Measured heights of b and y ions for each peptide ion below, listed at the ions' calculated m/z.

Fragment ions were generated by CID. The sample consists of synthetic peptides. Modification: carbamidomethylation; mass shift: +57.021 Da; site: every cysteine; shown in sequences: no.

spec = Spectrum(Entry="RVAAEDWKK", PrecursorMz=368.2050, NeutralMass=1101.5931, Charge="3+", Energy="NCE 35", moz=np.array([147.113, 199.629, 231.147, 256.177, 264.150, 275.208, 288.661, 321.664, 327.214, 388.701, 398.251, 414.704, 424.219, 461.287, 473.753, 478.751, 527.294, 576.314, 642.321, 705.357, 828.400]), rel=np.array([17, 3, 100, 14, 3, 15, 60, 8, 63, 11, 98, 3, 9, 29, 8, 18, 43, 43, 58, 11, 6]), ion=["y1", "b4++", "y3++", "b2", "b5++", "y2", "y4++", "b6++", "b3", "y6++", "b4", "b7++", "y7++", "y3", "y8++", "b8++", "b5", "y4", "b6", "y5", "b7"])

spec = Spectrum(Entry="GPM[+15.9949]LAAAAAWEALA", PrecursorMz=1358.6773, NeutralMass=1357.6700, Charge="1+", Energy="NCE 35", moz=np.array([557.275, 628.312, 699.349, 770.387, 873.446, 956.466, 1085.508, 1156.546, 1269.630]), rel=np.array([1, 2, 4, 2, 2, 2, 17, 7, 100]), ion=["b6", "b7", "b8", "b9", "y9", "b10", "b11", "b12", "b13"])

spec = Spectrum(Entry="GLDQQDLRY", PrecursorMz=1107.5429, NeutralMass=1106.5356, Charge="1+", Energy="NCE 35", moz=np.array([338.182, 451.266, 542.257, 566.293, 657.284, 694.352, 770.368, 822.410, 926.469, 937.437]), rel=np.array([2, 47, 1, 3, 2, 2, 3, 100, 15, 6]), ion=["y2", "y3", "b5", "y4", "b6", "y5", "b7", "y6", "b8", "y7"])

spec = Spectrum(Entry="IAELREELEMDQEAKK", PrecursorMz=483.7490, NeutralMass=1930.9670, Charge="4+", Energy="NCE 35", moz=np.array([185.128, 302.177, 425.210, 475.287, 502.580, 540.275, 583.356, 606.968, 665.321]), rel=np.array([4, 2, 2, 1, 1, 10, 95, 100, 1]), ion=["b2", "y5++", "y7++", "y4", "y12+++", "y13+++", "b5", "y15+++", "b11++"])

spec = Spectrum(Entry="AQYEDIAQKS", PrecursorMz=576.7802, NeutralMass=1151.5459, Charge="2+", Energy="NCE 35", moz=np.array([200.103, 234.145, 362.203, 363.166, 433.241, 477.232, 492.209, 524.259, 541.262, 546.325, 607.236, 661.352, 720.320, 790.394, 791.357, 919.416, 953.457]), rel=np.array([30, 12, 8, 11, 24, 6, 9, 12, 7, 9, 6, 16, 28, 22, 19, 31, 100]), ion=["b2", "y2", "y3", "b3", "y4", "y8++", "b4", "b9++", "y9++", "y5", "b5", "y6", "b6", "y7", "b7", "b8", "y8"])

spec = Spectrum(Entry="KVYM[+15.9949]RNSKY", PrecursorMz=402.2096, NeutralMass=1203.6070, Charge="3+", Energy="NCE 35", moz=np.array([182.081, 347.689, 391.234, 448.226, 489.229, 512.274, 538.269]), rel=np.array([18, 12, 18, 6, 41, 100, 41]), ion=["y1", "b5++", "b3", "b7++", "y7++", "b8++", "b4"])

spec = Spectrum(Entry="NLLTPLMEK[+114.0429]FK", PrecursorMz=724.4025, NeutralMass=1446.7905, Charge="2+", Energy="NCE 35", moz=np.array([228.134, 294.181, 341.218, 442.266, 455.247, 503.773, 536.319, 539.319, 554.297, 577.816, 610.839, 651.350, 652.403, 665.362, 667.381, 796.402, 909.486, 1006.539, 1107.587, 1154.624, 1220.671, 1301.692]), rel=np.array([5, 1, 19, 22, 5, 22, 6, 2, 10, 2, 22, 5, 3, 10, 17, 3, 4, 100, 49, 2, 12, 3]), ion=["b2", "y2", "b3", "b4", "y6++", "y7++", "y3", "b5", "y8++", "b9++", "y9++", "b10++", "b6", "y4", "y10++", "y5", "y6", "y7", "y8", "b9", "y9", "b10"])

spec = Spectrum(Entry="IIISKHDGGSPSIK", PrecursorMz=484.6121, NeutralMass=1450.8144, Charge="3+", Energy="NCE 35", moz=np.array([227.175, 404.240, 449.225, 513.272, 556.788, 613.330, 645.357, 669.872, 760.384, 897.442]), rel=np.array([7, 1, 2, 2, 5, 100, 2, 5, 1, 2]), ion=["b2", "b7++", "y9++", "y10++", "y11++", "y12++", "y7", "y13++", "y8", "y9"])

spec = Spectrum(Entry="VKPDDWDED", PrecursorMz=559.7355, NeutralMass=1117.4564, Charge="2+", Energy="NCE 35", moz=np.array([228.171, 263.087, 371.182, 378.114, 428.695, 440.250, 493.217, 510.201, 679.221, 741.357, 856.384, 891.300, 985.426, 1019.395]), rel=np.array([23, 3, 2, 4, 6, 5, 22, 14, 5, 12, 13, 100, 13, 2]), ion=["b2", "y2", "b6++", "y3", "b7++", "b4", "b8++", "y8++", "y5", "b6", "b7", "y7", "b8", "y8"])